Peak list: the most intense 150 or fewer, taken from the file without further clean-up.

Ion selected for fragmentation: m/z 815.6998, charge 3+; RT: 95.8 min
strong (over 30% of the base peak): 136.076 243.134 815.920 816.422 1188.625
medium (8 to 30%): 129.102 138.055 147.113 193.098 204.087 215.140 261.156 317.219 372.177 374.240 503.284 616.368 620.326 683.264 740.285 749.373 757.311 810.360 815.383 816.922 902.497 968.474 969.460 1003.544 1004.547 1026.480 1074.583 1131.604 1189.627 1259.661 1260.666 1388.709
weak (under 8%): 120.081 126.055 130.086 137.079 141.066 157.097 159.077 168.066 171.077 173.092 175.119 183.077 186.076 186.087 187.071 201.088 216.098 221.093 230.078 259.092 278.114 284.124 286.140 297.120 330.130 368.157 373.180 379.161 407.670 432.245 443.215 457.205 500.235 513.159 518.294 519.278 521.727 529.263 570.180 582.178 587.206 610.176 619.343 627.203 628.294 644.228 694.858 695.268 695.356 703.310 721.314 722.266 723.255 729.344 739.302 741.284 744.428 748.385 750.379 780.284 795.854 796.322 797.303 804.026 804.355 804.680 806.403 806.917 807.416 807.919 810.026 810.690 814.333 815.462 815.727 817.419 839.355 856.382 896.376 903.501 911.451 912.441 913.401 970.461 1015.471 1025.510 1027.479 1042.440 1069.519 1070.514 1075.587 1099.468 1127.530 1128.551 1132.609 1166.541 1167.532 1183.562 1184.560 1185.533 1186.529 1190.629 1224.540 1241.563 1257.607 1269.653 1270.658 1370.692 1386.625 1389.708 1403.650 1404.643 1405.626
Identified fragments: 147.11 [y1] | 317.22 [y3] | 518.29 [y5] | 619.34 [y6] | 748.39 [y7] | 911.45 [y8] | 968.47 [y9] | 1069.52 [y10] | 1183.56 [y11] | 1403.65 [y13] | 186.09 [b1] | 644.23 [b5] | 757.31 [b6] | 913.40 [b8] | 1042.44 [b9] | 1099.47 [b10] | 129.10 [y1-H2O] | 130.09 [y1-NH3] | 1166.54 [y11-NH3] | 1386.63 [y13-NH3] | 513.16 [b4-NH3] | 627.20 [b5-NH3] | 739.30 [b6-H2O] | 740.29 [b6-NH3] | 796.32 [b7-H2O] | 797.30 [b7-NH3] | 896.38 [b8-NH3] | 810.03 [prec-NH3+++] | 286.14 [internal GVE] | 379.16 [internal YNT] | 457.21 [internal NDNI] | 136.08 [Y immonium] | 137.08 [Y immonium isotope] | 741.28 [b6-NH3 isotope] | 810.36 [prec-NH3+++ isotope] | 810.69 [prec-NH3+++ 2nd isotope] | 1070.51 [y10 isotope] | 1184.56 [y11 isotope] | 1404.64 [y13 isotope]
What it could be:
  [Carbamidomethyl]-QDNDNIGVEGYNTGYETSNGIK: 35%
  QD[Carbamidomethyl]NDNIGVEGYNTGYETSNGIK: 10%
  QDND[Carbamidomethyl]NIGVEGYNTGYETSNGIK: 10%
These differ only in where the modification sits.

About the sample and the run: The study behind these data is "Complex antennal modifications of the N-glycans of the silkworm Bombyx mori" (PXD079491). The sample analysed here came from Bombyx mori. The study characterises the N-glycome and N-glycoproteome of the silkworm Bombyx mori larvae and pupae, including virus-susceptible and virus-resistant strains, and finds glucuronylated and phosphorylcholine-modified glycans. The deposited run is a HILIC-enriched tryptic glycopeptide sample used to identify which proteins carry these glycans. Sample conditions: extract: HILIC glycopeptide enrichment, trypsin in-solution digest. The digestion used trypsin. The spectra come from Q Exactive HF, and fragmentation was by HCD.